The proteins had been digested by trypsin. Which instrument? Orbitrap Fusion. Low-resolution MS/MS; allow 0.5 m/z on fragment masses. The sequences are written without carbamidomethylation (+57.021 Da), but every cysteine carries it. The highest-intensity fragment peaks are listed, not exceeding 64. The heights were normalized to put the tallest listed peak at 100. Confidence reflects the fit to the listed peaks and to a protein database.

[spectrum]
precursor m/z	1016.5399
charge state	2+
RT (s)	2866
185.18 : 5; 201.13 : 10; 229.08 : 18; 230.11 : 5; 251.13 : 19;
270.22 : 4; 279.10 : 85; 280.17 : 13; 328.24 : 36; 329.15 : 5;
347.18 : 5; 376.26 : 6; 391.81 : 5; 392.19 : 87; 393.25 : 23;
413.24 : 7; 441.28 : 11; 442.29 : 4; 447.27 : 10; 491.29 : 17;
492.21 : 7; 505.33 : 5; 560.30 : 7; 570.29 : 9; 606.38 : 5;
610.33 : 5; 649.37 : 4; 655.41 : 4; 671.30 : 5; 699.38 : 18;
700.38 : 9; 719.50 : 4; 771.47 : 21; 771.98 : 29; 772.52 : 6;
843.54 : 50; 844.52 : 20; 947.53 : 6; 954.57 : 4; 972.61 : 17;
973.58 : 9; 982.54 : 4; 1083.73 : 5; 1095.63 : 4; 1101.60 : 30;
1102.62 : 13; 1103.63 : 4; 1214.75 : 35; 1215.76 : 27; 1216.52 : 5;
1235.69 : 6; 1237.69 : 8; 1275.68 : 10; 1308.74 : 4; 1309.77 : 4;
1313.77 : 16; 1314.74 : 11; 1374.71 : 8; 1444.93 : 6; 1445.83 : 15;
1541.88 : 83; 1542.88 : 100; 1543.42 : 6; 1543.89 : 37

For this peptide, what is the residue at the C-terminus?
K = lysine.

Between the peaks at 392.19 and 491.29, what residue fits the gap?
gap=99.10; residue=valine (V); residue mass=99.07

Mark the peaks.
376.26 is y4, 447.27 is y5, 843.54 is y9, 972.61 is y10, 1101.60 is y11, 1214.75 is y12, 1313.77 is y13, 1444.93 is y14, 1541.88 is y15, 771.47 is y15²⁺, 279.10 is b2, 392.19 is b3, 491.29 is b4, 719.50 is b6, 413.24 is y9-H2O²⁺, 954.57 is y10-H2O, 1083.73 is y11-H2O, 570.29 is b5-H2O, 251.13 is a2, 393.25 is b3 13C, 492.21 is b4 13C, 844.52 is y9 13C, 973.58 is y10 13C, 1102.62 is y11 13C, 1215.76 is y12 13C, 1314.74 is y13 13C, 1542.88 is y15 13C

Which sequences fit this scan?
DYLVPMVIEEPSVIAAASK (0.99)

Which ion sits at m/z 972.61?
m/z 972.61 = y10; the last 10 residues (EPSVIAAASK), charge 1+.

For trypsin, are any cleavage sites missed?
None present.

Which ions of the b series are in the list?
b2, b3, b4 and b6.